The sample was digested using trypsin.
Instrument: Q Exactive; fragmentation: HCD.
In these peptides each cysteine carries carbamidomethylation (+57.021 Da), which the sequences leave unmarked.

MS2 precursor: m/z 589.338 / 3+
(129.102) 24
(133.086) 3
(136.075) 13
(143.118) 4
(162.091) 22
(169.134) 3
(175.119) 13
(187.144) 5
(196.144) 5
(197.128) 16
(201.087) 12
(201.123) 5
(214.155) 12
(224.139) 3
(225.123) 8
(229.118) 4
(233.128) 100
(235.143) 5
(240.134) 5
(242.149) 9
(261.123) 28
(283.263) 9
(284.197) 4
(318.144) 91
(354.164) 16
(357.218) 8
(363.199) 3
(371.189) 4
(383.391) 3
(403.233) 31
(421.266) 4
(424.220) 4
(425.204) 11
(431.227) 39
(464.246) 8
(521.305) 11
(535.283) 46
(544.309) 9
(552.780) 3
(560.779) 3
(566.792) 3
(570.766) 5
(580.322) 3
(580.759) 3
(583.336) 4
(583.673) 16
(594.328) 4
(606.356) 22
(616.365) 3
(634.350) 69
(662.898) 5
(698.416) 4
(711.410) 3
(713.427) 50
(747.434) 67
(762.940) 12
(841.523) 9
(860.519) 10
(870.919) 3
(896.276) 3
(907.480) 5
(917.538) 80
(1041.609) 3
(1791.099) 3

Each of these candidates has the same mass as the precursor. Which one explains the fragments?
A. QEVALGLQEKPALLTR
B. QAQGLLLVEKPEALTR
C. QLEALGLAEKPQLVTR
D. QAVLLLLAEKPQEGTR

Candidate C, QLEALGLAEKPQLVTR. Matched b and y fragment ions: 2 for A, 1 for B, 13 for C and 1 for D.

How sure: fairly high
Fragment assignments:
- 175.119: y1
- 713.427: y6
- 357.218: y6++
- 841.523: y7
- 421.266: y7++
- 1041.609: y9
- 521.305: y9++
- 606.356: y11++
- 662.898: y12++
- 698.416: y13++
- 762.940: y14++
- 242.149: b2
- 371.189: b3
- 224.139: b2-H2O
- 225.123: b2-NH3
- 354.164: b3-NH3
- 424.220: b4-H2O
- 425.204: b4-NH3
- 594.328: b6-H2O
- 907.480: b9-H2O
- 214.155: a2
- 583.336: p-H2O+++
- 583.673: p-NH3+++
- 284.197: int LGL